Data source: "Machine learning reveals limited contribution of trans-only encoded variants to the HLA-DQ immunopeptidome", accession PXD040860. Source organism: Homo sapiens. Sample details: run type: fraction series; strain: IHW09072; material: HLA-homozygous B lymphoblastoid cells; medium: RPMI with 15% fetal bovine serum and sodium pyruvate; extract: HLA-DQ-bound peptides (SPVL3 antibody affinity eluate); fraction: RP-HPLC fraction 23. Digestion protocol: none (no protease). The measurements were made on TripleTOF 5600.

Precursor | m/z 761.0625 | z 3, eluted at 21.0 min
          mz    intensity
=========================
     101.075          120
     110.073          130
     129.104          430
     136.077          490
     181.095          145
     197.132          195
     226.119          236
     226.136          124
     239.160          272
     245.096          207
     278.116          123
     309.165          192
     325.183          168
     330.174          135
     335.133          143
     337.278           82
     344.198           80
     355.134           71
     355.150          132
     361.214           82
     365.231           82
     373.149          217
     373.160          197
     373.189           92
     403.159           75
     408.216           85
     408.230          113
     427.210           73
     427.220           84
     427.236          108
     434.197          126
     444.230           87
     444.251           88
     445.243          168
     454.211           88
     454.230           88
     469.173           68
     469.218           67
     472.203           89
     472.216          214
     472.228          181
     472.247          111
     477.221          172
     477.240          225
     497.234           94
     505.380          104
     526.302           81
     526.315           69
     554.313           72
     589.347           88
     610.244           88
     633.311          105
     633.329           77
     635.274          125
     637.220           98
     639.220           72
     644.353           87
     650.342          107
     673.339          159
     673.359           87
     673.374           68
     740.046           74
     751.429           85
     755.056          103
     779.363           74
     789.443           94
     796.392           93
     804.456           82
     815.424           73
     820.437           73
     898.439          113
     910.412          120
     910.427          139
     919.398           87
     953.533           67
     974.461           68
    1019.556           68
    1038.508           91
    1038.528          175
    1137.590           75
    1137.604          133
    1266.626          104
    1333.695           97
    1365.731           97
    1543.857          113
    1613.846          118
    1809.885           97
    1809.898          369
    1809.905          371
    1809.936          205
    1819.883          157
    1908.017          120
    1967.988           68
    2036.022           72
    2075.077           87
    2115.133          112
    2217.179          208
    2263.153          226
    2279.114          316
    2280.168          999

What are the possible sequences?
M(+15.99)PQVPVFTVEVKNYGVKNSE (99%)

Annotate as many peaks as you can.
mz,ion
136.077,Imm-Y
373.149,b3
245.096,b2
1809.936,y16
472.228,b4
1038.528,y9
477.221,y4
445.243,int PVFT
335.133,int NYG
910.427,y8
355.150,b3-H2O
1613.846,y14
898.439,b8-H2O
650.342,b6-H2O
1266.626,y11
755.056,p-H2O 3+
796.392,y7
454.211,b4-H2O
444.230,a4
673.359,int PVFTVE
344.198,int PVF
633.329,y6
1137.590,y10
779.363,y7-NH3
815.424,b7

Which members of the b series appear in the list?
b2, b3, b4 and b7.

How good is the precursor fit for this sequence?
m/z calculated: 761.0559. Resulting error: +8.6 ppm.